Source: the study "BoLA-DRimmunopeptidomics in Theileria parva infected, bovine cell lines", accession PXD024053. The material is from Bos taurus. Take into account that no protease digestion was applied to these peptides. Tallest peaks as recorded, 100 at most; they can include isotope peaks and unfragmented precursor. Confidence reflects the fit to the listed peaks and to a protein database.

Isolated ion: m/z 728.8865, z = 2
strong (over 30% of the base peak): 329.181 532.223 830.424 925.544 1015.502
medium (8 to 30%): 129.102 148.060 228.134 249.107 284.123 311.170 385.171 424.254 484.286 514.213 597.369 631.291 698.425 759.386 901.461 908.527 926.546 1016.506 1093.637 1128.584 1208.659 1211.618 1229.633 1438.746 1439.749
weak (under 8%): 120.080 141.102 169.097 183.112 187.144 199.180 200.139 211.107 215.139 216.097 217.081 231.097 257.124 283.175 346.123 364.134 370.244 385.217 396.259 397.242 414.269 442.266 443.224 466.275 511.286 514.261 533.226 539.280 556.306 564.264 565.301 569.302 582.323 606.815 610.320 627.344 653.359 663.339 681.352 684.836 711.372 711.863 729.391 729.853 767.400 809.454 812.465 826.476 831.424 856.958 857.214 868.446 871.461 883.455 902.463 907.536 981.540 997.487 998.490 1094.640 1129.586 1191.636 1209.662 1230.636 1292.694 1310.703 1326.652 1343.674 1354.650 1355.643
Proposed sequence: INTLNAAKVPADTE
Certainty: confident
Close rivals: n/a
Modifications: none | Elemental formula: C62H105N17O23 | Calculated mass: 1455.7569 Da | Share of listed intensity explained: 79% | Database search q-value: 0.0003 | Precursor neutral mass: 1455.758 Da | Order not fixed by the main ion series: P10-A11
Annotation:
- internal PA-CO, 141.102
- y1, 148.060
- internal PA, 169.097
- internal TL-CO, 187.144
- a2, 200.139
- b2-NH3, 211.107
- internal TL, 215.139
- internal NT, 216.097
- internal DT, 217.081
- b2, 228.134
- y2-H2O, 231.097
- y2, 249.107
- internal NAA, 257.124
- internal PAD, 284.123
- b3-H2O, 311.170
- b3, 329.181
- y3-H2O, 346.123
- y3, 364.134
- internal AAKV, 370.244
- internal PADT, 385.171
- internal NAAK, 385.217
- internal AKVP, 396.259
- a4, 414.269
- b4-H2O, 424.254
- b4, 442.266
- internal NTLN, 443.224
- y5-H2O, 514.213
- y5, 532.223
- y5 iso1, 533.226
- b5-NH3, 539.280
- b5, 556.306
- b6-NH3, 610.320
- b6, 627.344
- y6, 631.291
- y13-H2O(2+), 663.339
- b7-NH3, 681.352
- y7, 759.386
- b8-NH3, 809.454
- b8, 826.476
- y8, 830.424
- y8 iso1, 831.424
- y9-H2O, 883.455
- y9, 901.461
- y9 iso1, 902.463
- b9-H2O, 907.536
- b9, 925.544
- b9 iso1, 926.546
- y10-H2O, 997.487
- y10-H2O iso1, 998.490
- y10, 1015.502
- y10 iso1, 1016.506
- b11, 1093.637
- b11 iso1, 1094.640
- y11, 1128.584
- y11 iso1, 1129.586
- b12-NH3, 1191.636
- b12, 1208.659
- b12 iso1, 1209.662
- y12-H2O, 1211.618
- y12, 1229.633
- y12 iso1, 1230.636
- y13-NH3, 1326.652
- y13, 1343.674